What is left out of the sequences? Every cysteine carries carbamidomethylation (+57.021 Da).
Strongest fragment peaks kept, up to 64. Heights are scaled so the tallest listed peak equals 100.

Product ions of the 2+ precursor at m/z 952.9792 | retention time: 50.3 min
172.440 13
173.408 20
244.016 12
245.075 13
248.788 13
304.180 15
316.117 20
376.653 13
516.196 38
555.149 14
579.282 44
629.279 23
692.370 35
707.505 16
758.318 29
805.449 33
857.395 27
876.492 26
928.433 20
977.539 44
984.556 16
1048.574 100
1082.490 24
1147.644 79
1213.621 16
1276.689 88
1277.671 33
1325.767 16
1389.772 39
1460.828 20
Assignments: b2 245.08, b3 316.12, b5 516.20, y5 579.28, b6 629.28, y6 692.37, b7 758.32, y7 805.45, b8 857.40, y8 876.49, b9 928.43, y9 977.54, y10 1048.57, b11-H2O 1082.49, y11 1147.64, b12 1213.62, y12 1276.69, y13-CH4SO 1325.77, y13 1389.77, y14 1460.83
Leading candidate: DEAEALEVATAILGM(ox)DIK - 0.99
Calculated monoisotopic mass: 1903.9449 Da
Intensity explained: 82%
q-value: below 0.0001
Source protein: Succinate--CoA ligase [ADP-forming] subunit beta (sucC, A0A0D8FTE7)
Residues: 64-81
Measured neutral mass: 1903.944 Da
Residues the ladder does not order: D1-E2, G14-K18

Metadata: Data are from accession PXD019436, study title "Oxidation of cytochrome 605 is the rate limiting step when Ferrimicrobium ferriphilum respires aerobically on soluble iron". The sample under study is from Ferrimicrobium acidiphilum DSM 19497. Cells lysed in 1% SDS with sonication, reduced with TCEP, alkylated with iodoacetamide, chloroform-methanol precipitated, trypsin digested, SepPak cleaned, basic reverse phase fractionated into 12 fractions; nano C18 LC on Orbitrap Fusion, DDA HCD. Sample details: strain: DSM 19497; material: cells. Digestion enzyme: trypsin. Mass spectrometer: Orbitrap Fusion. Fragmentation method: HCD.